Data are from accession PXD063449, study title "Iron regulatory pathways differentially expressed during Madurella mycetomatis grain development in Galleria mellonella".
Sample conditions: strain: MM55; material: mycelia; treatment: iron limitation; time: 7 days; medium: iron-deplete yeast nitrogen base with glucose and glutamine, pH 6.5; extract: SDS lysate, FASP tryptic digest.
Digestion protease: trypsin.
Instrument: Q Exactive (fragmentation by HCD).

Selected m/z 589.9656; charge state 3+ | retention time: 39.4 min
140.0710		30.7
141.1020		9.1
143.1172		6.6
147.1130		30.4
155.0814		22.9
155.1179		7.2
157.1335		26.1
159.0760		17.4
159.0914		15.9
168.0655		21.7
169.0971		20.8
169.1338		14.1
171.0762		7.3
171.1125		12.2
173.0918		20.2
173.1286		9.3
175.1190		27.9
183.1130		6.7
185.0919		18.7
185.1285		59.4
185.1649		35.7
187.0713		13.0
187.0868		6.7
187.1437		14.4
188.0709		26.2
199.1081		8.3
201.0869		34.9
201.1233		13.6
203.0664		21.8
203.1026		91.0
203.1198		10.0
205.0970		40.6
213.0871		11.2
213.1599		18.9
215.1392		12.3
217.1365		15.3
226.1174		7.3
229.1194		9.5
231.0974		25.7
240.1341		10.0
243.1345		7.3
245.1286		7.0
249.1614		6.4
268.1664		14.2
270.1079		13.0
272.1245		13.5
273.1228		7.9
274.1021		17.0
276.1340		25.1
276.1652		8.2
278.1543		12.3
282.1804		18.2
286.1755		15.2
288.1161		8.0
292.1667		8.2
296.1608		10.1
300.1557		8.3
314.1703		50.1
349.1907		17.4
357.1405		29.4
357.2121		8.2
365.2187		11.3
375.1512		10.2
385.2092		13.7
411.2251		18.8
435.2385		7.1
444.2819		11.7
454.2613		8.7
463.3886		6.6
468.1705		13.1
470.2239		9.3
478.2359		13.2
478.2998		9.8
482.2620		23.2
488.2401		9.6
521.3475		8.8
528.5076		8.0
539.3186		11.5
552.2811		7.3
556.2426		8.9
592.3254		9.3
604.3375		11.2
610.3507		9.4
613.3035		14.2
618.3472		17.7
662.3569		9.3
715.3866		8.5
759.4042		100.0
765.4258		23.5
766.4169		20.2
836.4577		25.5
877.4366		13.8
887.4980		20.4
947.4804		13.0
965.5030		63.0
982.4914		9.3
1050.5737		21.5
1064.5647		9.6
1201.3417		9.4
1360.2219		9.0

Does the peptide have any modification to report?
The answer is no.

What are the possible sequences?
  TESDATLYKPALEAMK 99%

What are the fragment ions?
  147.1130 y(1)
  278.1543 y(2)
  349.1907 y(3)
  478.2359 y(4)
  296.1608 y(5) 2+
  662.3569 y(6)
  759.4042 y(7)
  887.4980 y(8)
  1050.5737 y(9)
  231.0974 b(2)
  213.0871 b(2)-H2O
  203.1026 a(2)
  268.1664 int ATL-H2O
  274.1021 int SDA
  282.1804 int PAL
  286.1755 int ATL
  314.1703 int ALE
  375.1512 int SDAT
  385.2092 int ALEA
  411.2251 int PALE
  482.2620 int PALEA
  613.3035 int PALEAM

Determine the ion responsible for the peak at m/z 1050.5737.
Ion y(9) is the peak at m/z 1050.5737: the last 9 residues (YKPALEAMK), charge 1+.

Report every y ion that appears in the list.
y1, y2, y3, y4, y5, y6, y7, y8 and y9.

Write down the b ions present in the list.
b2.

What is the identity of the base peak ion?
The peak at m/z 759.4042 belongs to y(7), i.e. the last 7 residues (PALEAMK), charge 1+.